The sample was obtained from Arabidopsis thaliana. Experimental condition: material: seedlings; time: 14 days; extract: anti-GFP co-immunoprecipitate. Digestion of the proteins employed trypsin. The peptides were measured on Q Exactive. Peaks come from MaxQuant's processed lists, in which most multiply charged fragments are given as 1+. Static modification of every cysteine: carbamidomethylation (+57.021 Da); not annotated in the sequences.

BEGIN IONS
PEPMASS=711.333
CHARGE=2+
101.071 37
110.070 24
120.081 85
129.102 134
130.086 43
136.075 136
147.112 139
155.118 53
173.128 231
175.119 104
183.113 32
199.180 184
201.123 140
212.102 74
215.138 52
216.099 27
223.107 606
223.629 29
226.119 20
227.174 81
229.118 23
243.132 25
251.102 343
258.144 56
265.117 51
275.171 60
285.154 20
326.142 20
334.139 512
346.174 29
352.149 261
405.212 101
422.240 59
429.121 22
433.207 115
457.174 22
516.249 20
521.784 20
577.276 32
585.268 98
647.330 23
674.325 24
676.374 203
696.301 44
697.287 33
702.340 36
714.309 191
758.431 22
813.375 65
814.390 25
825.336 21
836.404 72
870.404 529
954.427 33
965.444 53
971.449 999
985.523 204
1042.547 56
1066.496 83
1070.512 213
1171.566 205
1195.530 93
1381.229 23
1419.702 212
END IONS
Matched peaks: 147.112 = y1 | 275.171 = y2 | 422.240 = y3 | 585.268 = y4 | 714.309 = y5 | 813.375 = y6 | 870.404 = y7 | 971.449 = y8 | 1070.512 = y9 | 1171.566 = y10 | 251.102 = b2 | 352.149 = b3 | 129.102 = y1-H2O | 130.086 = y1-NH3 | 258.144 = y2-NH3 | 405.212 = y3-NH3 | 696.301 = y5-H2O | 697.287 = y5-NH3 | 954.427 = y8-NH3 | 577.276 = y10-H2O²⁺ | 334.139 = b3-H2O | 433.207 = b4-H2O | 223.107 = a2 | 173.128 = TV-CO internal | 183.113 = TV-H2O internal | 201.123 = TV internal | 229.118 = VE internal | 265.117 = YT internal | 101.071 = imm. Q | 120.081 = imm. F | 136.075 = imm. Y
Assignment: SYTVTGVEM[+31.9898]FQK
Estimated probability: 90%
Matched intensity: 74%
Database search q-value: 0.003
Residues the ladder does not order: S1-Y2